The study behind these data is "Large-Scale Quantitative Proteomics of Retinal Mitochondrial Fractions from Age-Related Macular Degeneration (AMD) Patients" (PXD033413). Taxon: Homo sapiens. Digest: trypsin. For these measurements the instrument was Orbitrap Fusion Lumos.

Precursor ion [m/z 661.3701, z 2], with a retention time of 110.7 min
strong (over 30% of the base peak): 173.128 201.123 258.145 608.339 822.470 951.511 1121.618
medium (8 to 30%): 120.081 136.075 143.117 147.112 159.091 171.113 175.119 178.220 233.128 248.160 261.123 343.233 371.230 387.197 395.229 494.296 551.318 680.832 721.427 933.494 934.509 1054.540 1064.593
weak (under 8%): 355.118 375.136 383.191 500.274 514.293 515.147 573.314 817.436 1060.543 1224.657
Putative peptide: ISGLQEYLGTIK
Chance of being right: 0.50
Other candidates: ISGLEQYLGTIK (confidence 0.05)
Explained peaks for the leading candidate: 147.112 (y1 +K), 951.511 (y8), 1064.593 (y9 +L), 1121.618 (y10 +G), 201.123 (b2 +IS), 258.145 (b3 +G), 371.230 (b4 +L), 343.233 (y3-H2O), 933.494 (y8-H2O), 173.128 (a2), 143.117 (internal-GL-CO), 171.113 (internal-GL), 136.075 (Imm-Y)